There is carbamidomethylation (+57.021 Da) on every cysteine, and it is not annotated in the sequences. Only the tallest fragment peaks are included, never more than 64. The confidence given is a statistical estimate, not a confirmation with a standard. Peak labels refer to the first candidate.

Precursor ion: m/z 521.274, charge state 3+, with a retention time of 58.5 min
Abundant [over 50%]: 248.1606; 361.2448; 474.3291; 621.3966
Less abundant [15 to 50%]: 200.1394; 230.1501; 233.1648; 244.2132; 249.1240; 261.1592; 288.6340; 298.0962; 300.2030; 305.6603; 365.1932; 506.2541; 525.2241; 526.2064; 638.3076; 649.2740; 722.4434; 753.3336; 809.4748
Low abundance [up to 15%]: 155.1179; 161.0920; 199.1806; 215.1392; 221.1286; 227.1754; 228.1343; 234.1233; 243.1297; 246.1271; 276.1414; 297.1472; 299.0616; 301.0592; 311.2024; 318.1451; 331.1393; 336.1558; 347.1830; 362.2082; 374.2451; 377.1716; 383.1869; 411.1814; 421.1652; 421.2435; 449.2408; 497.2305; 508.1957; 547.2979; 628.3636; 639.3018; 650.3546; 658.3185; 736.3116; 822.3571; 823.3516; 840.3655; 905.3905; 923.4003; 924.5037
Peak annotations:
y2	248.1606
y5	621.3966
y3	361.2448
y4	474.3291
a2	200.1394
FI-CO internal	233.1648
HCID internal	526.2064
b6	753.3336
b4	525.2241
y7	809.4748
b3	365.1932
y2-H2O	230.1501
FI internal	261.1592
HC internal	298.0962
y6	722.4434
b5	638.3076
TF internal	249.1240
b8-H2O	923.4003
IT internal	215.1392
STF-H2O internal	318.1451
b3-H2O	347.1830
y8	924.5037
II-CO internal	199.1806
II internal	227.1754
TFI internal	362.2082
b7	840.3655
b6-NH3	736.3116
TF-CO internal	221.1286
STFI internal	449.2408
STF internal	336.1558
a4	497.2305
IHC internal	411.1814
b6²⁺	377.1716
b2	228.1343
b7-H2O	822.3571
b4-NH3	508.1957
FII internal	374.2451
y5²⁺	311.2024
Candidate: NIHCIDSTFIITK (confidence 0.99)
PTMs: only the fixed ones
Formula: C69H112N18O21S
Explained intensity: 73%
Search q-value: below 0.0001
Source protein: Cleavage and polyadenylation specificity factor subunit, putative (EHI_106110, C4M386)
Residues: 972-984
Species: Entamoeba histolytica
Stretches of unproven order: N1-I2, T12-K13

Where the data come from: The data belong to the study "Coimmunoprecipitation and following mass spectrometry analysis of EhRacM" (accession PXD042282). The sample under study is from Entamoeba histolytica HM-1:IMSS. Conditions of this sample: strain: HM-1:IMSS; material: trophozoites; genotype: empty vector (pEhEx-HA mock); treatment: DSP crosslinking; medium: BIS medium; extract: anti-HA co-immunoprecipitation eluate. The sample was digested using trypsin. The data come from Orbitrap Fusion Lumos.